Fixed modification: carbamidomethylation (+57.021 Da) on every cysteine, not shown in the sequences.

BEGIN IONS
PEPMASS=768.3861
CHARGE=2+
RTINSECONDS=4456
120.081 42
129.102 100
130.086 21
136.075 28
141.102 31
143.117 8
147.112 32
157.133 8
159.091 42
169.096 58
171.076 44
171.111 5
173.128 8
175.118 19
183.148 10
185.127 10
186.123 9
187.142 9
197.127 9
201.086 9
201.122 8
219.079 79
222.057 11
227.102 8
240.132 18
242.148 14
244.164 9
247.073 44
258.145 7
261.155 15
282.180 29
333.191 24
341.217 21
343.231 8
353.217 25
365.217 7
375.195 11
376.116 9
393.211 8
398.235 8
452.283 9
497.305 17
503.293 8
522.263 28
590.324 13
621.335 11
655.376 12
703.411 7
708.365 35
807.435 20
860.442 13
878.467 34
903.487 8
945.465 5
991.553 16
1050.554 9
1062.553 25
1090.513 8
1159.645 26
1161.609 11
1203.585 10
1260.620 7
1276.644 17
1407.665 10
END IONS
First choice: KMDVTEEISGLWK, probability 99%
Calculated monoisotopic mass: 1534.7701 Da; Precursor mass error: -8.1 ppm; Backbone bonds with an ion: 10 of 12; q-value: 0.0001; Protein: Proliferation marker protein Ki-67 (Mki67, E9PVX6); Residues: 1609-1621; Species: Mus musculus; Neutral mass: 1534.758 Da
Annotated peaks: 129.10: y(1)-H2O, 130.09: y(1)-NH3, 147.11: y(1), 159.09: imm(W), 333.19: y(2), 503.29: y(4), 590.32: y(5), 703.41: y(6), 1062.55: y(9), 1090.51: b(10), 1161.61: y(10), 1203.59: b(11), 1276.64: y(11), 1407.67: y(12)

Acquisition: The sample was taken from Mus musculus. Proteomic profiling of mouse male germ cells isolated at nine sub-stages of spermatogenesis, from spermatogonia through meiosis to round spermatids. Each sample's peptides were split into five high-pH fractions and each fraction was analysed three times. Conditions of this sample: material: male germ cells; fraction: fraction 2. Cleaved with trypsin. The peptide ions were fragmented by HCD; the mass spectrometer was Q Exactive HF.